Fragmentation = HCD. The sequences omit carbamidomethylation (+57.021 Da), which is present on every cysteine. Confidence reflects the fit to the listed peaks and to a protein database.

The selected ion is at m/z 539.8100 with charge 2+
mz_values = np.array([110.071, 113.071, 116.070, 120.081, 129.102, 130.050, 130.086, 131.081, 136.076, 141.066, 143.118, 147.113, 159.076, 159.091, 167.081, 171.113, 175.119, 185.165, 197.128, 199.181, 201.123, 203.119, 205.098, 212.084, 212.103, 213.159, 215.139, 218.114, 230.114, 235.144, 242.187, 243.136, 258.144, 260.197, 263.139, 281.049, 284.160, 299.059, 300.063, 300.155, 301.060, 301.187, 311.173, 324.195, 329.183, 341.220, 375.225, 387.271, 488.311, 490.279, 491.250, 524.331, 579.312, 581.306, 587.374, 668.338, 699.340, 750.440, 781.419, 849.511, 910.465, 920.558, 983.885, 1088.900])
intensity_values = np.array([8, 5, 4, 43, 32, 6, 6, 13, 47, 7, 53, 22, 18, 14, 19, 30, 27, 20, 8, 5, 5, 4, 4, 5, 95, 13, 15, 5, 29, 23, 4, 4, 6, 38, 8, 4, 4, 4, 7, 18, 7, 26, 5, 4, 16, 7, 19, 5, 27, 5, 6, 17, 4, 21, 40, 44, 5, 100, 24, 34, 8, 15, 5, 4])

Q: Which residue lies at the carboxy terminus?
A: K (lysine).

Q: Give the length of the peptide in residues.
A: Its length is 10 residues.

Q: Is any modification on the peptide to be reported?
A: None.

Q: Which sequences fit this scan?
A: ASAVYVLDLK (confident)

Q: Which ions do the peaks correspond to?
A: 147.11 [y1], 260.20 [y2], 375.23 [y3], 488.31 [y4], 587.37 [y5], 750.44 [y6], 849.51 [y7], 159.08 [b2], 230.11 [b3], 329.18 [b4], 129.10 [y1-H2O], 130.09 [y1-NH3], 242.19 [y2-H2O], 141.07 [b2-H2O], 212.10 [b3-H2O], 311.17 [b4-H2O], 131.08 [a2], 301.19 [a4], 143.12 [internal AV-CO], 171.11 [internal AV], 185.17 [internal VL-CO], 213.16 [internal VL], 235.14 [internal VY-CO], 258.14 [internal SAV], 263.14 [internal VY], 491.25 [internal YVLD], 136.08 [imm Y]

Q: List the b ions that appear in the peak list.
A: b2, b3 and b4.

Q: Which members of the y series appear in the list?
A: y1, y2, y3, y4, y5, y6 and y7.